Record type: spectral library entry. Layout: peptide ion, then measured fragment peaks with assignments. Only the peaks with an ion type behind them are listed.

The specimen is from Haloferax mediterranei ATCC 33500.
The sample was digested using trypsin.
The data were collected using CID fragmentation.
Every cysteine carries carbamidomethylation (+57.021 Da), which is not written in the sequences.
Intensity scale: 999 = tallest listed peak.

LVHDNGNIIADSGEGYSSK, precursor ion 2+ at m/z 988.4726
101.106/285 [imm K]
216.131/216 [y2-H2O]
253.092/416 [int. HD]
321.178/636 [y3]
465.244/528 [b4]
541.262/552 [y5]
579.285/315 [b5]
636.320/219 [b6]
814.360/330 [y8]
863.446/230 [b8]
882.405/797 [y17++]
929.373/574 [y9]
979.953/999 [parent-NH3++]
1000.418/614 [y10]
1047.548/351 [b10]
1226.600/240 [y12]
Probability correct: 99%

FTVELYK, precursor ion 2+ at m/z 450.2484
72.080/53 [imm V]
84.081/49 [imm K-NH3]
86.097/87 [imm L/I]
120.079/999 [imm F]
129.100/84 [y1-H2O]
136.075/86 [imm Y]
221.127/460 [a2]
231.112/129 [b2-H2O]
249.123/309 [b2]
310.171/72 [y2]
423.254/113 [y3]
441.238/213 [parent-H2O++]
552.300/187 [y4]
651.368/462 [y5]
752.420/274 [y6]
Probability correct: 99%

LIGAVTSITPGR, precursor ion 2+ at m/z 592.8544
70.064/37 [imm P]
86.095/489 [imm L/I]
199.180/999 [a2]
227.174/290 [b2]
228.135/89 [int. GAV]
284.196/150 [b3]
327.237/92 [a4]
329.192/245 [y3]
355.235/192 [b4]
430.238/174 [y4]
454.304/158 [b5]
583.856/42 [parent-H2O++]
584.337/43 [parent-NH3++]
630.354/124 [y6]
731.402/453 [y7]
830.478/199 [y8]
856.509/37 [b9]
958.530/520 [y10]
Probability correct: 99%